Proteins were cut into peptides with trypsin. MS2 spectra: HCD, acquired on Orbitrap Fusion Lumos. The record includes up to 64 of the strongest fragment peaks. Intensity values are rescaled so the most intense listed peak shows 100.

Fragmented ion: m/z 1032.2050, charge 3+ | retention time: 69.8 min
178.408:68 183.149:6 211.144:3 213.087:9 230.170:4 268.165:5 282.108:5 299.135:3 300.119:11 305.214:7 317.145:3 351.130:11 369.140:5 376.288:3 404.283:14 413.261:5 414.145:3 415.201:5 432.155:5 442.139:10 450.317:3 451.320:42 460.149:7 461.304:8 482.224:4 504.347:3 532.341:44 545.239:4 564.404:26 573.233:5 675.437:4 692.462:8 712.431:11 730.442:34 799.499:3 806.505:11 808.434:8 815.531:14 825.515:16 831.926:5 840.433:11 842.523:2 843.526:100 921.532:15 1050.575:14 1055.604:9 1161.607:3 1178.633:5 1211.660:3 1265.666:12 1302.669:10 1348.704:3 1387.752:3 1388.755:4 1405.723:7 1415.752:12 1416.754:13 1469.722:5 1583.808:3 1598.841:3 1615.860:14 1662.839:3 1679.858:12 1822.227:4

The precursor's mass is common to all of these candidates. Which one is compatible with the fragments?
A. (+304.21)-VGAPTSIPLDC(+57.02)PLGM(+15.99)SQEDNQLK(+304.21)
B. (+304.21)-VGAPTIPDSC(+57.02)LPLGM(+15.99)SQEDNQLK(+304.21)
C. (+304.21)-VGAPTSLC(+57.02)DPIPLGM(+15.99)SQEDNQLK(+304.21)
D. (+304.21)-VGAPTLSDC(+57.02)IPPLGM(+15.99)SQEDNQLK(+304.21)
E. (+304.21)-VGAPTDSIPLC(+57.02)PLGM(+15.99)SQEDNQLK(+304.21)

The peptide is (+304.21)-VGAPTIPDSC(+57.02)LPLGM(+15.99)SQEDNQLK(+304.21) (B).

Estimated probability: 99%
Peak annotations: 843.526 -> b6+, 532.341 -> b3+, 451.320 -> y1+, 730.442 -> b5+, 564.404 -> y2+, 825.515 -> b6-H2O+, 921.532 -> y5+, 404.283 -> b1+, 815.531 -> a6+, 1615.860 -> y12-CH4SO+, 1050.575 -> y6+, 1416.754 -> b11+ isotope, 1415.752 -> b11+, 1265.666 -> y8+, 1679.858 -> y12+, 806.505 -> y4+, 300.119 -> internal PDS, 840.433 -> y12++, 712.431 -> b5-H2O+, 1302.669 -> b10+, 213.087 -> internal PD, 1055.604 -> b8+, 808.434 -> y12-CH4SO++, 692.462 -> y3+, 461.304 -> b2+, 460.149 -> internal PDSC(+57.02), 1405.723 -> y10-CH4SO+, 305.214 -> tag ion, 183.149 -> internal IP-CO, 1469.722 -> y10+, 268.165 -> internal PLG, 573.233 -> internal PDSC(+57.02)L, 831.926 -> y12-NH3++, 282.108 -> internal PDS-H2O, 1178.633 -> y7+, 415.201 -> internal PLGM(+15.99), 675.437 -> y3-NH3+, 1388.755 -> a11+ isotope, 504.347 -> a3+, 1348.704 -> y9-CH4SO+, 1662.839 -> y12-NH3+, 1161.607 -> y7-NH3+, 376.288 -> a1+, 1387.752 -> a11+, 211.144 -> internal IP